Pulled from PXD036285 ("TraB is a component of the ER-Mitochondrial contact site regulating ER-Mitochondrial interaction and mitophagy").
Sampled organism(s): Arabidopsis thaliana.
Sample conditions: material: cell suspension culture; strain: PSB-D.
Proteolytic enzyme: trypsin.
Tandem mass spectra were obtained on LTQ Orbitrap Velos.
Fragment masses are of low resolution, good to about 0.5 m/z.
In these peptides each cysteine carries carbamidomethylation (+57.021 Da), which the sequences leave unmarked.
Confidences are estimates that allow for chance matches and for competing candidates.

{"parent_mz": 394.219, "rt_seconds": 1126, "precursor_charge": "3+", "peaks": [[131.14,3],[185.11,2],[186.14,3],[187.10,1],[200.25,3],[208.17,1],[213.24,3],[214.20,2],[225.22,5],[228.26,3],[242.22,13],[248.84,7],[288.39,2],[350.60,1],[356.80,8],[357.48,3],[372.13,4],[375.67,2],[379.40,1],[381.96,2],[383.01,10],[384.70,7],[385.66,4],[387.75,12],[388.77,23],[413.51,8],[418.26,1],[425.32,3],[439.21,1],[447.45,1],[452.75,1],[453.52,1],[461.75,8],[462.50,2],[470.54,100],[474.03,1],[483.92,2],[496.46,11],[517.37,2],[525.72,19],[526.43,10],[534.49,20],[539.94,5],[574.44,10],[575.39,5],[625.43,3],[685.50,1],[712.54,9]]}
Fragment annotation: y3++ at 213.24; b2-NH3 at 225.22; b2 at 242.22; y4++ at 248.84; y7++ at 413.51; y3 at 425.32; y8++ at 470.54; y4 at 496.46; y9-H2O++ or y9-NH3++ at 525.72; y9++ at 534.49; y5 at 625.43; y6 at 712.54
Candidate sequences: {"LQNLSEAHIR": 0.99}
Modifications: none; Formula: C50H85N17O16; Backbone bonds with an ion: 7 of 9; Stretches of unproven order: H8-R10